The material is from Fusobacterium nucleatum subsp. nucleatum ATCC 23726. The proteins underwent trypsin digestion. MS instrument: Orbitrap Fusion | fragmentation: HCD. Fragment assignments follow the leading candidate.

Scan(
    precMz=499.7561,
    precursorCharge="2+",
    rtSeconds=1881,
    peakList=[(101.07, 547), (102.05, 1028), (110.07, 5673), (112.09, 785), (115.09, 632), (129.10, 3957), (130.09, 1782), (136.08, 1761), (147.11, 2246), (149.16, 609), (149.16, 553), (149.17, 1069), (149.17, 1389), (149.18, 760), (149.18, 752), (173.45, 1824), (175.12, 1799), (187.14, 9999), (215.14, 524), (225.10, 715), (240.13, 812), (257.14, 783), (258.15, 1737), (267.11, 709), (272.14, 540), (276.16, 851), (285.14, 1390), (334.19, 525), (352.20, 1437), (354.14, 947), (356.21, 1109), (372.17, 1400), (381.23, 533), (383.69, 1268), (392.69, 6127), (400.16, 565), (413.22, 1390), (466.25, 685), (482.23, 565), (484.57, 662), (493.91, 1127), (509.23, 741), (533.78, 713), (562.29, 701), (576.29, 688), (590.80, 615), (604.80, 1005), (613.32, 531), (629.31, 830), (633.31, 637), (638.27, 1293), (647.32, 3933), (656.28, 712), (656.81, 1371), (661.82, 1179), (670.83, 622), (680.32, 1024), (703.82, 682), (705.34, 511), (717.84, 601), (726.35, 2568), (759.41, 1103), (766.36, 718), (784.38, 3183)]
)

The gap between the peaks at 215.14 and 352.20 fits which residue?
Gap 137.06: histidine (H), residue mass 137.06.

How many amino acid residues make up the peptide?
Length: 8 residues.

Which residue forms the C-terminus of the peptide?
K (lysine).

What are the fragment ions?
147.11 [y1+ +K], 276.16 [y2+ +E], 413.22 [y3+ +H], 647.32 [y5+ +FS], 784.38 [y6+ +H], 392.69 [y6++], 215.14 [b2+ +TI], 352.20 [b3+ +H], 129.10 [y1-H2O+], 130.09 [y1-NH3+], 258.15 [y2-H2O+], 482.23 [y4-H2O+], 629.31 [y5-H2O+], 766.36 [y6-H2O+], 383.69 [y6-H2O++], 334.19 [b3-H2O+], 705.34 [b6-H2O+], 187.14 [a2+], 225.10 [internal SH], 257.14 [internal HF-CO], 267.11 [internal HE], 285.14 [internal HF], 354.14 [internal SHE], 372.17 [internal HFS], 509.23 [internal HFSH], 102.05 [Imm-E], 110.07 [Imm-H]

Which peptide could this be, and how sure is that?
TIHFSHEK (99%)

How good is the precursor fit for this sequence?
The theoretical value, m/z 499.7563, yields a relative error of -0.5 ppm.

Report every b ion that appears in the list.
b2 and b3.

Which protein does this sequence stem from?
ATPase AAA-type core domain-containing protein (HMPREF0397_1667, D5REN2), residues 319 to 326.